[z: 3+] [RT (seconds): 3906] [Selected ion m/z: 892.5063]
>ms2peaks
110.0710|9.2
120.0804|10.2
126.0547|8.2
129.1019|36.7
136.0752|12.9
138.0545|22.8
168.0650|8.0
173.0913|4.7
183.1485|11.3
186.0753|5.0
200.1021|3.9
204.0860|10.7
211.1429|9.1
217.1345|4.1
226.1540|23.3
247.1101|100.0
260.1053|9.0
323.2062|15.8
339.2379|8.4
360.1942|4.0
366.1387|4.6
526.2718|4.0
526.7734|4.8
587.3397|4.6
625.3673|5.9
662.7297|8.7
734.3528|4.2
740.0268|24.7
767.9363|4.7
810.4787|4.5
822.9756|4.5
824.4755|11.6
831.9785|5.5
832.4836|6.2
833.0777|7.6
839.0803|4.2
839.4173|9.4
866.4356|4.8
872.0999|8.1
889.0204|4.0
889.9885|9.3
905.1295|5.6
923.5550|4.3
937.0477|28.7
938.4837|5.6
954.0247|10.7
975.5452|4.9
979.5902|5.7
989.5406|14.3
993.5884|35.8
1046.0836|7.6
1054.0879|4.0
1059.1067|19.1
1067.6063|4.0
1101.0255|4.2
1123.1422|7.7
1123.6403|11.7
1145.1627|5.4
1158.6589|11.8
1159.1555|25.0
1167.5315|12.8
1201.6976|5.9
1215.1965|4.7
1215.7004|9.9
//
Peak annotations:
| m/z | ion |
|---|---|
| 247.11 | y2 |
| 360.19 | y3 |
| 211.14 | b2 |
| 339.24 | b3 |
| 831.98 | b15²⁺ |
| 937.05 | b17²⁺ |
| 993.59 | b18²⁺ |
| 1059.11 | b19²⁺ |
| 1123.14 | b20²⁺ |
| 1158.66 | b21²⁺ |
| 1215.20 | b22²⁺ |
| 822.98 | b15-H2O²⁺ |
| 183.15 | a2 |
| 323.21 | int. PKP |
| 832.48 | b15²⁺ 13C |
| 1123.64 | b20²⁺ 13C |
| 1159.16 | b21²⁺ 13C |
| 1215.70 | b22²⁺ 13C |
Proposed sequence: LPKPPKPVSKMRMATPLLMQALPM, probability 90%
Mods: none | Theoretical neutral mass: 2674.4923 Da | Mass error: +1.8 ppm | Backbone bonds with an ion: 9 of 23 | Protein: HLA class II histocompatibility antigen gamma chain (CD74, P04233) | Residues: 97-120 | Order not fixed by the main ion series: L1-P2, P4-T15, P16-L17, P23-M24

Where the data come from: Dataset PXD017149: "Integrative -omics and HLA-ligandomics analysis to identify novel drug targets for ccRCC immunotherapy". Organism: Homo sapiens. Experimental condition: material: tumor tissue; clinical group: clear cell renal cell carcinoma; extract: HLA class II peptides (Tü39 and L243 immunoprecipitation). Digestion enzyme: none used. Note that the data were acquired on LTQ Orbitrap with HCD fragmentation.